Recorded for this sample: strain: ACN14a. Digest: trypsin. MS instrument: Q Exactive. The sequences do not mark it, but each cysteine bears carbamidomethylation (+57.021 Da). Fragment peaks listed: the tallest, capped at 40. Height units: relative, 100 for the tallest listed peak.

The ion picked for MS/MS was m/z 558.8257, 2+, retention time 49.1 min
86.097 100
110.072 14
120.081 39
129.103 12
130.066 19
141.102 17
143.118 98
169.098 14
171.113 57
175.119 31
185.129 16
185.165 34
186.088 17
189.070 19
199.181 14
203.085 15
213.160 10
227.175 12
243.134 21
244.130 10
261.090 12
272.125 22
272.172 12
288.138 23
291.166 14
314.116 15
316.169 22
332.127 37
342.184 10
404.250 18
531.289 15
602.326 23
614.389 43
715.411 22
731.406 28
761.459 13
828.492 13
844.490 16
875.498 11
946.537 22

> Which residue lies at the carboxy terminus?
Lysine [K].

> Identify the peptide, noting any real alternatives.
1. AVANFPILGSK	99%

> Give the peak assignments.
* 86.097 = imm(L/I)
* 120.081 = imm(F)
* 129.103 = y1-H2O
* 143.118 = a2
* 171.113 = b2
* 186.088 = internal-AN
* 199.181 = internal-IL-CO
* 227.175 = internal-IL
* 291.166 = y3
* 404.250 = y4
* 614.389 = y6
* 761.459 = y7
* 875.498 = y8
* 946.537 = y9
Likely also present: MGVLLADVAAR (2+, m/z 558.32): y1 175.119, b2 189.070, b3 288.138, y5 531.289, y6 602.326, y7 715.411, y8 828.492